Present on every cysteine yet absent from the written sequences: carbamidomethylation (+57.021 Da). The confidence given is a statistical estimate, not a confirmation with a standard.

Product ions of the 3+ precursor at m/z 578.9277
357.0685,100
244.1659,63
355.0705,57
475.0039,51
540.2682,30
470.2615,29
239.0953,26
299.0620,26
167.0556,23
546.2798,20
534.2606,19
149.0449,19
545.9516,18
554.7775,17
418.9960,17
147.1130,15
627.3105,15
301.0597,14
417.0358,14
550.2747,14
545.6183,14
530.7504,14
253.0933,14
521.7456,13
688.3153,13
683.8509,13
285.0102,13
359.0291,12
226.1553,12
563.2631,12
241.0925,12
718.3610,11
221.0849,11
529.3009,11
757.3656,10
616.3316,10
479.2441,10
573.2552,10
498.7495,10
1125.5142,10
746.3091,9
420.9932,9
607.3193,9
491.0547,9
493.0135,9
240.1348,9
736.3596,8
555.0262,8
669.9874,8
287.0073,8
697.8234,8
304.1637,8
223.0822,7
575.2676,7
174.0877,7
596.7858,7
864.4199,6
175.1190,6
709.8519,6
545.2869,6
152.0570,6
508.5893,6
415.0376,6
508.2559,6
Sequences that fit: {"NS[+79.9663]SIKSSSGAEHPEPK": "80%", "NSS[+79.9663]IKSSSGAEHPEPK": "20%"}
These differ only in where the modification sits.
Measured neutral mass: 1733.761 Da
Annotation, taking the likeliest candidate:
147.1130: y1
226.1553: y2-H2O
244.1659: y2
304.1637: y5++
470.2615: y4
563.2631: y11++
573.2552: prec-NH3+++
607.3193: y5
627.3105: y12++
683.8509: y13++
736.3596: y6
746.3091: b14++
864.4199: y8
1125.5142: y11

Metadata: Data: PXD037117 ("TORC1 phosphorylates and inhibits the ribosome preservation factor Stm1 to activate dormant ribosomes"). Species listed for the study: Saccharomyces cerevisiae and Homo sapiens. The mass spectrometer was Orbitrap Fusion Lumos.